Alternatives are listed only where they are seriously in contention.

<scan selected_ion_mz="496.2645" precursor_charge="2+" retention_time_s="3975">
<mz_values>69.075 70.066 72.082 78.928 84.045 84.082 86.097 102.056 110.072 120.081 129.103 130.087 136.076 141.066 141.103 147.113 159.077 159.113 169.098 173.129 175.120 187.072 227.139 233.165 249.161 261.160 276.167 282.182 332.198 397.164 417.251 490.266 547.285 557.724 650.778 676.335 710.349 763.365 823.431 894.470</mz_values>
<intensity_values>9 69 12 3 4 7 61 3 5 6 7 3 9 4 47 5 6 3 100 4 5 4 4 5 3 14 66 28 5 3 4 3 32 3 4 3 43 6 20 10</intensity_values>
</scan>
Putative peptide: PAIYGVDTR
Match probability: 99%
PTMs: none | Chemical formula: C44H70N12O14 | Precursor mass error: +1.0 ppm | Cleavages seen: 7 of 8 | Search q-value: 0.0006 | Organism: Mus musculus | Neutral mass: 990.514 Da | Termini: one end was not made by the enzyme | Order taken from the database: V6-D7
What each peak is:
175.120  y1+
276.167  y2+
490.266  y4+
547.285  y5+
710.349  y6+
823.431  y7+
894.470  y8+
169.098  b2+
282.182  b3+
141.103  a2+
70.066  Imm-P
72.082  Imm-V
86.097  Imm-L/I
136.076  Imm-Y

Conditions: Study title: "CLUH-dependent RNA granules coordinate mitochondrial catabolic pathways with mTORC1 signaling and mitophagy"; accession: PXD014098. Species: Mus musculus. Recorded for this sample: material: primary hepatocytes; genotype: liver-specific Cluh knockout. Proteins were digested with trypsin. Note that the data were acquired on Q Exactive with HCD fragmentation.